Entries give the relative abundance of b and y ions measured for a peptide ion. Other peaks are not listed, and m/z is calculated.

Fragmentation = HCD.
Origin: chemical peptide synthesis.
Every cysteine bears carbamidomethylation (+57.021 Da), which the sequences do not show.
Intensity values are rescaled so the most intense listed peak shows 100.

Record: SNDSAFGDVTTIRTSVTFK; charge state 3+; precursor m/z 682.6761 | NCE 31
147.113	27	y1
202.082	52	b2
294.181	20	y2
317.109	31	b3
395.229	23	y3
404.141	4	b4
494.297	4	y4
577.332	13	y10 2+
682.377	35	y6
684.380	12	y12 2+
712.891	97	y13 2+
786.425	100	y14 2+
821.944	55	y15 2+
838.478	3	y7
865.460	53	y16 2+
922.973	38	y17 2+
1052.610	5	y9
1153.658	11	y10

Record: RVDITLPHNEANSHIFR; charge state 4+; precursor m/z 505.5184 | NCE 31
175.119	16	y1
286.669	21	y4 2+
293.171	5	b5 2+
322.187	30	y2
330.185	10	y5 2+
371.204	19	b3
387.206	5	y6 2+
408.867	21	y10 3+
422.725	8	y7 2+
435.271	56	y3
441.218	100	y11 3+
466.769	12	b8 2+
478.913	6	y12 3+
484.288	21	b4
487.246	8	y8 2+
523.791	9	b9 2+
528.934	5	b14 3+
544.268	34	y9 2+
550.290	4	y14 3+
572.330	16	y4
585.336	58	b5
588.312	14	b10 2+
612.797	54	y10 2+
623.831	15	b11 2+
659.362	10	y5
661.323	63	y11 2+
680.852	15	b12 2+
698.420	76	b6
724.368	19	b13 2+
773.405	8	y6
844.442	10	y7
973.485	5	y8
1087.528	9	y9

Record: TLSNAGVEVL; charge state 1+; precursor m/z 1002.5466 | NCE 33
132.102	16	y1
215.139	81	b2
231.170	21	y2
302.171	25	b3
360.213	7	y3
416.214	25	b4
487.251	100	b5
544.273	38	b6
587.340	3	y6
643.341	40	b7
772.384	25	b8
871.452	5	b9

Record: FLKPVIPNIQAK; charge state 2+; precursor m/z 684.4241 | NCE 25
147.113	2	y1
218.150	2	y2
261.160	8	b2
346.208	1	y3
389.255	10	b3
459.293	1	y4
486.307	1	b4
490.300	4	y9 2+
511.823	1	b9 2+
554.348	41	y10 2+
573.336	1	y5
585.376	1	b5
610.890	1	y11 2+
670.388	21	y6
698.460	7	b6
783.472	4	y7
882.541	3	y8
909.556	1	b8
979.594	100	y9
1022.640	1	b9
1107.688	3	y10
1150.698	1	b10
1221.735	1	b11

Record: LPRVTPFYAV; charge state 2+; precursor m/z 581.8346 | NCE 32
118.086	22	y1
189.123	44	y2
211.144	2	b2
332.711	8	b6 2+
352.187	3	y3
367.245	2	b3
406.245	6	b7 2+
487.777	14	b8 2+
523.295	3	b9 2+
567.361	17	b5
596.308	3	y5
811.482	100	b7
974.546	63	b8
1045.583	19	b9
1049.578	3	y9

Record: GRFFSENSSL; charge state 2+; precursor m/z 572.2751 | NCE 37
132.102	60	y1
214.130	16	b2
219.134	55	y2
306.166	3	y3
361.198	13	b3
463.212	2	b8 2+
508.267	36	b4
595.299	37	b5
724.341	100	b6
838.384	67	b7
925.416	22	b8
1012.448	12	b9

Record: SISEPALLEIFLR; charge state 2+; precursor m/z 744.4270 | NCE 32
175.119	8	y1
201.123	34	b2
288.155	12	b3
288.203	3	y2
417.198	2	b4
435.271	8	y3
536.332	20	y9 2+
548.355	13	y4
677.398	20	y5
790.482	26	y6
903.566	19	y7
974.603	12	y8
1071.656	100	y9
1200.699	6	y10
1287.731	33	y11

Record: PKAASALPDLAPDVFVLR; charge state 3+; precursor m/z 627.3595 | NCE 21
175.119	1	y1
226.155	2	b2
228.134	1	b5 2+
288.203	1	y2
320.195	2	b7 2+
368.229	1	b4
368.721	1	b8 2+
387.271	2	y3
423.248	100	y7 2+
426.235	15	b9 2+
455.261	1	b5
458.766	12	y8 2+
482.777	23	b10 2+
515.308	1	y9 2+
518.295	44	b11 2+
526.298	4	b6
534.340	5	y4
566.822	1	b12 2+
621.348	31	y11 2+
624.335	3	b13 2+
633.408	4	y5
639.382	22	b7
673.869	2	b14 2+
677.890	2	y12 2+
736.435	1	b8
747.404	1	b15 2+
748.435	4	y6
796.938	1	b16 2+
845.488	76	y7
851.462	8	b9
853.480	1	b17 2+
916.525	10	y8
964.546	6	b10
1029.609	2	y9
1035.583	27	b11
1144.636	1	y10
1241.689	1	y11

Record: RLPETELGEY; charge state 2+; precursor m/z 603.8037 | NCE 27
182.081	100	y1
270.192	15	b2
299.171	1	b5 2+
311.124	7	y2
363.693	5	b6 2+
367.245	1	b3
368.145	10	y3
420.235	7	b7 2+
448.745	22	b8 2+
481.229	8	y4
496.288	12	b4
513.267	8	b9 2+
597.336	10	b5
610.272	1	y5
711.320	1	y6
726.378	84	b6
839.462	75	b7
896.484	71	b8
937.415	5	y8
1025.526	100	b9

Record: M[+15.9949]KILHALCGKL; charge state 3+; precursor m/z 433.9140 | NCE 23
132.102	43	y1
260.197	5	y2
276.138	13	b2
295.670	6	y5 2+
317.218	13	y3
320.186	100	b5 2+
331.189	13	y6 2+
355.705	58	b6 2+
389.222	12	b3
399.718	25	y7 2+
412.247	22	b7 2+
456.260	23	y8 2+
477.249	51	y4
492.262	14	b8 2+
502.306	12	b4
512.802	77	y9 2+
520.773	39	b9 2+
576.850	31	y10 2+
584.820	61	b10 2+
590.333	50	y5
639.365	19	b5
661.370	73	y6
710.402	8	b6
798.429	9	y7
823.486	5	b7
911.513	5	y8
1040.538	3	b9

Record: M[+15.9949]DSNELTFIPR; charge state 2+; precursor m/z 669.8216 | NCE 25
175.119	5	y1
263.070	37	b2
272.172	100	y2
350.102	11	b3
385.256	31	y3
438.253	1	y7 2+
464.145	6	b4
532.324	25	y4
538.790	1	y9 2+
593.187	20	b5
633.372	53	y5
706.271	10	b6
746.456	35	y6
807.319	4	b7
875.499	17	y7
954.387	6	b8
989.541	22	y8
1067.471	11	b9
1076.573	23	y9
1191.600	7	y10

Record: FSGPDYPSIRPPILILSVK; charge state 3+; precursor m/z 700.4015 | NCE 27
147.113	3	y1
235.108	20	b2
246.181	2	y2
292.129	1	b3
333.213	1	y3
446.297	1	y4
504.209	3	b5
568.382	4	y10 2+
667.272	4	b6
668.440	4	y12 2+
716.966	100	y13 2+
798.498	30	y14 2+
827.454	1	b15 2+
856.011	13	y15 2+
904.538	25	y16 2+
933.048	70	y17 2+
976.564	33	y18 2+
977.046	38	b18 2+
979.655	2	y9